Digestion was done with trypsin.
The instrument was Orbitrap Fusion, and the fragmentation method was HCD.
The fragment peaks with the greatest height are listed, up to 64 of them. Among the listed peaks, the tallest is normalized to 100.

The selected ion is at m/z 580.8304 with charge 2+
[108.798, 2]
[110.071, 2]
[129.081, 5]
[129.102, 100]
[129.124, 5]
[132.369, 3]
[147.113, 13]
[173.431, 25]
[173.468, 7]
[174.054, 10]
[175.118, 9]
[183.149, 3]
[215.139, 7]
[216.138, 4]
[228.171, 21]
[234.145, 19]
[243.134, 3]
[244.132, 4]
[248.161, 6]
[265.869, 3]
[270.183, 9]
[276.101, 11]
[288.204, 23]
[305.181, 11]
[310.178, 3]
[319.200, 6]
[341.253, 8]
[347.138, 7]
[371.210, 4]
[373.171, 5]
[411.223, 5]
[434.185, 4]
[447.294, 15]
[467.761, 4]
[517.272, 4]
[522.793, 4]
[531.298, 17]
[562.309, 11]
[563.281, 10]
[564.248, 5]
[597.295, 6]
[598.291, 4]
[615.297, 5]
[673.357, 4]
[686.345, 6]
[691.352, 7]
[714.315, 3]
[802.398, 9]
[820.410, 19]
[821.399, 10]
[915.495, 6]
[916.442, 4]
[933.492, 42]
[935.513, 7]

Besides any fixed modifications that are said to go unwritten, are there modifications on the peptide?
None to report.

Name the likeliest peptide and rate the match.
{"VKIEEDKATK": "confident"}

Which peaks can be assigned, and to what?
147.113: y1 | 248.161: y2 | 319.200: y3 | 447.294: y4 | 562.309: y5 | 691.352: y6 | 820.410: y7 | 933.492: y8 | 531.298: y9²⁺ | 228.171: b2 | 341.253: b3 | 129.102: y1-H2O | 673.357: y6-H2O | 802.398: y7-H2O | 915.495: y8-H2O | 373.171: int. EDK

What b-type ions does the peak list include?
b2 and b3.

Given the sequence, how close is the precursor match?
Error in ppm: +1.2 (calculated m/z 580.8297).